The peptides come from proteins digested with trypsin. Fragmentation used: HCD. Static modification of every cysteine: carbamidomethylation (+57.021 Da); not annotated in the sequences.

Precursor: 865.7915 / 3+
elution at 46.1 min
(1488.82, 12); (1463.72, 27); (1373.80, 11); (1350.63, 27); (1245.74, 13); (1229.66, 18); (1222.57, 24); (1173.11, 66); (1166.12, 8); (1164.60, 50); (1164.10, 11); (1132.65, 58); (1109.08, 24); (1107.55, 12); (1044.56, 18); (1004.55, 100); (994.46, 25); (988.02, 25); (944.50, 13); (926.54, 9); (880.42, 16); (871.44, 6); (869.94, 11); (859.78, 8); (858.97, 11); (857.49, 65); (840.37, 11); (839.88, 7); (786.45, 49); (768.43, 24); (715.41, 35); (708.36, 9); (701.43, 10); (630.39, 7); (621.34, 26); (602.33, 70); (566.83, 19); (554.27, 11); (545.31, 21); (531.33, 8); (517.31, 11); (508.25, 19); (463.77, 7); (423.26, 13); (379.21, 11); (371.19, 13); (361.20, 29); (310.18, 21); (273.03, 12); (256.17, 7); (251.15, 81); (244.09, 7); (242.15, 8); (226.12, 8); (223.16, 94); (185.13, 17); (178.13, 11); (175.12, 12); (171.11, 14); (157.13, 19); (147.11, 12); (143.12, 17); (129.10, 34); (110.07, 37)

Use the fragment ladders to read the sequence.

A neutral mass of 2594.353 Da follows from the precursor at m/z 865.7915 with charge 3+.

y ions: C-terminus first, starting mass water plus a proton (19.018):
y1 175.12: +156.10 = R
y ion 545.31: +370.19 = residues not identified by this step
y ion 602.33: +57.02 = G
y ion 715.41: +113.08 = L/I
y ion 786.45: +71.04 = A
y ion 857.49: +71.04 = A
y ion 1004.55: +147.06 = F
y ion 1132.65: +128.10 = K
y ion 1245.74: +113.09 = L/I
y ion 1373.80: +128.06 = Q
y ion 1488.82: +115.02 = D
Step from the final y ion to the whole peptide (MH+): 1106.54 = residues not identified by this step

b ladder, starting at 1.007 for a proton, read from the N-terminus:
b2 251.15: +250.14 = maybe H + L/I; order not shown
b3 379.21: +128.06 = Q
b4 508.25: +129.04 = E
b5 621.34: +113.09 = L/I
b6 708.36: +87.02 = S
b8 880.42: +172.06 = maybe D + G; order not shown
b9 994.46: +114.04 = N
b10 1107.55: +113.09 = L/I
b11 1222.57: +115.02 = D
b12 1350.63: +128.06 = Q
b13 1463.72: +113.09 = L/I

Reading, N- to C-terminus: [250.14 Da]QELS[172.06 Da]NLDQLKFAALG[370.19 Da]R (unresolved stretches are given as masses). Mass does not tell L from I, so L stands for either.

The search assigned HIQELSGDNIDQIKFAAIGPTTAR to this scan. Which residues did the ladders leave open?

250.14 Da is HI, whose residues add up to 250.143.
172.06 Da is GD, whose residues add up to 172.048.
370.19 Da is PTTA, whose residues add up to 370.185.
Total: 2594.345 Da calculated, 2594.353 Da from the precursor.

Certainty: confident
What each peak is: 175.12 [y1]; 545.31 [y5]; 602.33 [y6]; 715.41 [y7]; 786.45 [y8]; 857.49 [y9]; 1004.55 [y10]; 1132.65 [y11]; 566.83 [y11^2]; 1245.74 [y12]; 1373.80 [y13]; 1488.82 [y14]; 944.50 [y18^2]; 988.02 [y19^2]; 1044.56 [y20^2]; 1109.08 [y21^2]; 1173.11 [y22^2]; 1229.66 [y23^2]; 251.15 [b2]; 379.21 [b3]; 508.25 [b4]; 621.34 [b5]; 708.36 [b6]; 880.42 [b8]; 994.46 [b9]; 1107.55 [b10]; 554.27 [b10^2]; 1222.57 [b11]; 1350.63 [b12]; 1463.72 [b13]; 869.94 [b15^2]; 1164.10 [y22-H2O^2]; 1164.60 [y22-NH3^2]; 361.20 [b3-H2O]; 223.16 [a2]; 143.12 [internal-IG-CO]; 157.13 [internal-AI-CO]; 171.11 [internal-IG]; 185.13 [internal-AI]; 242.15 [internal-IQ]; 244.09 [internal-DQ]; 256.17 [internal-AAI]; 371.19 [internal-IQE]; 110.07 [Imm-H]